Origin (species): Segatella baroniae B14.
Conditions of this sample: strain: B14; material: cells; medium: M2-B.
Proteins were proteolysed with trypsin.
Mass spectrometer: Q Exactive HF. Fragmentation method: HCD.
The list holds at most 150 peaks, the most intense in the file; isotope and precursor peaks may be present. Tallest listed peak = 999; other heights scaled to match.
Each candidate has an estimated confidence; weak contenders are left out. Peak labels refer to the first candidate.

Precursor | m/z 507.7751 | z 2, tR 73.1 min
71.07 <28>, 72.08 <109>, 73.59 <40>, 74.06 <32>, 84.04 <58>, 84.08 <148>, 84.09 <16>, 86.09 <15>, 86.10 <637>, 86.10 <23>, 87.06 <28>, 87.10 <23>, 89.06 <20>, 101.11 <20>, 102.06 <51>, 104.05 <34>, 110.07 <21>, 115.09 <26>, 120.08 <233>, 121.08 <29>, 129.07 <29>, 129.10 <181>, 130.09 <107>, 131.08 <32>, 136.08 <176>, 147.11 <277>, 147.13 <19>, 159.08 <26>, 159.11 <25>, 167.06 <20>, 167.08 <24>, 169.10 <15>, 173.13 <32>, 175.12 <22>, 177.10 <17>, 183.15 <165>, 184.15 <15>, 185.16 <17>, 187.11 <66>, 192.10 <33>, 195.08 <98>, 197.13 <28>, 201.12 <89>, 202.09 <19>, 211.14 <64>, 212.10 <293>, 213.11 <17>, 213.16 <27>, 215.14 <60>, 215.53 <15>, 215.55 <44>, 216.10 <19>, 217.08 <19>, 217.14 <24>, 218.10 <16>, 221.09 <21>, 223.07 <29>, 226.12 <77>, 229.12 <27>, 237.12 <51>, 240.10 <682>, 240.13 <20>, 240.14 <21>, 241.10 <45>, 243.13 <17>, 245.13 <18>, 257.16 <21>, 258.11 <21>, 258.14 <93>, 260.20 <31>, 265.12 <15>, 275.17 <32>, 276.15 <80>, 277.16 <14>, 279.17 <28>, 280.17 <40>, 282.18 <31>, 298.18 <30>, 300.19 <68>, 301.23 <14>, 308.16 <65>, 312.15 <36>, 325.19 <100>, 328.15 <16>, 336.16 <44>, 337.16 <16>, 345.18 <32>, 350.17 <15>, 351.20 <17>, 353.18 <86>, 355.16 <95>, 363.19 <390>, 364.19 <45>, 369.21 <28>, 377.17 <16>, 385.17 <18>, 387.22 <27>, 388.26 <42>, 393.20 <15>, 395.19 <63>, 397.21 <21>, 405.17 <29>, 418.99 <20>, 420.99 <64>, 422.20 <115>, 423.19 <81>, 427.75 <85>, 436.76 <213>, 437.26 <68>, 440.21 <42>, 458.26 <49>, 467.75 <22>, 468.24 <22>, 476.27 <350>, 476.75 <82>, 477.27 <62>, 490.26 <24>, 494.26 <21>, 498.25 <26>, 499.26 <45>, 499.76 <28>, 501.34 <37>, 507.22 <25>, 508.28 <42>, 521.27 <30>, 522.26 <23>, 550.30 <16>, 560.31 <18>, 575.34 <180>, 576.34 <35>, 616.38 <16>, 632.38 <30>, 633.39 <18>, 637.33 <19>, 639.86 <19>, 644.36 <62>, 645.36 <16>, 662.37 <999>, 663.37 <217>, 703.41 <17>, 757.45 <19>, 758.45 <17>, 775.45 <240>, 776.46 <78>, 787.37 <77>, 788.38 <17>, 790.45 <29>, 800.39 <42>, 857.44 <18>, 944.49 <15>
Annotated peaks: 662.37 is y6; 240.10 is b2; 86.10 is immonium L/I; 363.19 is y3; 476.27 is y4; 212.10 is a2; 147.11 is y1; 775.45 is y7; 663.37 is y6 M+1; 436.76 is y8(2+); 129.10 is y1-H2O; 575.34 is y5; 183.15 is internal PL-CO; 84.08 is immonium K-NH3; 422.20 is b4-H2O; 72.08 is immonium V; 130.09 is y1-NH3; 325.19 is a3; 258.14 is y2-H2O; 201.12 is internal LS; 353.18 is b3; 427.75 is y8-H2O(2+); 423.19 is b4-NH3; 276.15 is y2; 776.46 is y7 M+1; 437.26 is y8(2+) M+1; 300.19 is internal LSV; 187.11 is internal SV; 211.14 is internal PL; 477.27 is y4 M+1; 644.36 is y6-H2O; 84.04 is immonium E-H2O; 102.06 is immonium E; 458.26 is y4-H2O; 364.19 is y3 M+1; 241.10 is b2 M+1; 499.26 is parent-NH3(2+); 336.16 is b3-NH3; 440.21 is b4; 280.17 is internal PLS-H2O; 576.34 is y5 M+1; 173.13 is internal LS-CO; 345.18 is y3-H2O; 282.18 is internal LSV-H2O; 521.27 is b5-H2O; 298.18 is internal PLS; 223.07 is b2-NH3; 499.76 is parent-NH3(2+) M+1; 279.17 is y5-H2O(2+); 87.06 is immonium N; 213.16 is internal VL; 387.22 is internal SVLS; 159.11 is internal SV-CO; 522.26 is b5-NH3; 87.10 is immonium L/I M+1; 101.11 is immonium K; 217.08 is internal SE; 757.45 is y7-H2O; 758.45 is y7-H2O M+1; 185.16 is internal VL-CO; 213.11 is a2 M+1; 645.36 is y6-H2O M+1; 337.16 is b3-NH3 M+1; 184.15 is internal PL-CO M+1; 169.10 is internal SV-H2O; 277.16 is y2 M+1
Best candidate: [Formyl]-NPLSVLSEK, probability 0.85
PTMs: formylation on the N-terminus | Formula: C44H75N11O16 | Theoretical neutral mass: 1013.5393 Da | Mass error: -3.6 ppm | Backbone bonds with an ion: 8 of 8 | Protein match: Outer membrane protein (PBR_0332, D8DXY3) | Species: Segatella baroniae | Measured neutral mass: 1013.536 Da | Residues whose order the peaks leave open: none